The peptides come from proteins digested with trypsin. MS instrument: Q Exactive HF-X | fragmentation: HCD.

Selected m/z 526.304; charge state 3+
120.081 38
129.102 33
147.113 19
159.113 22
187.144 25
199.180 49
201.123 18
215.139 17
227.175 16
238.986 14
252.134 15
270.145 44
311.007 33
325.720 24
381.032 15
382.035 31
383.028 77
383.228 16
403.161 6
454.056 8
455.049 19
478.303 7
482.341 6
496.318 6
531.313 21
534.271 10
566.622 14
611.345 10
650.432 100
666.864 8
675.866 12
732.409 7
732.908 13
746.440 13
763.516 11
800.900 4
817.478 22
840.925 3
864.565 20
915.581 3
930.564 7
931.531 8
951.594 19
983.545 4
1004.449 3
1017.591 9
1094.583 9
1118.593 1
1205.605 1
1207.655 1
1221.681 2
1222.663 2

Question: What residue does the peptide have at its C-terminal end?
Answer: Lysine [K].

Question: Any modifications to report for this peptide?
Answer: No modification to report.

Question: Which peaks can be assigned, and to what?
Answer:
mz,ion
147.113,y1 +K
531.313,y5
746.440,y7 +SK
817.478,y8 +A
930.564,y9 +L
1017.591,y10 +S
1221.681,y12 +GF
611.345,y12^2+
675.866,y13^2+ +E
732.409,y14^2+ +L
227.175,b2 +IL
129.102,y1-H2O
666.864,y13-H2O^2+
199.180,a2
120.081,imm(F)

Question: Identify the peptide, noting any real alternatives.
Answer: ILEGFSLASKPLSSK (almost certain, 99%)